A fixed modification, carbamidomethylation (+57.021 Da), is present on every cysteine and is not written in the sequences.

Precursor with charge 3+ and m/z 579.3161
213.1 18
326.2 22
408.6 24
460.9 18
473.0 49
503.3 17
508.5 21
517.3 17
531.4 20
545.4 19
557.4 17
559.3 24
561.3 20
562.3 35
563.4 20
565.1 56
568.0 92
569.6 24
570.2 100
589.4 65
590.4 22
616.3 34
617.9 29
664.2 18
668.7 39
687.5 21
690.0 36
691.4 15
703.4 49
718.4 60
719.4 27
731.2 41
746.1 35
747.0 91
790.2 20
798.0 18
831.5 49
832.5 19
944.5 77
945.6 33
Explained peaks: {"b8++": 460.9, "y7++": 473.0, "b9-H2O++": 508.5, "b9++": 517.3, "b5-H2O": 545.4, "y4-NH3": 557.4, "b6": 664.2, "y10++": 668.7, "y5": 703.4, "y7": 944.5, "y7 13C": 945.6}
Proposed peptide: GKLTYTQQLEDLK[+43.0058]R
Posterior probability: 0.60
Neutral mass: 1734.926 Da

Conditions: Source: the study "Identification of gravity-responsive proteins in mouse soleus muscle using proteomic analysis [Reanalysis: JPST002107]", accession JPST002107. The sample material stems from Mus musculus. The sample: strain: C57BL/6J; material: soleus muscle; treatment: hindlimb unloading. The digesting enzyme was trypsin. Instrument | LTQ Orbitrap Elite. Low-resolution MS/MS; allow 0.5 m/z on fragment masses.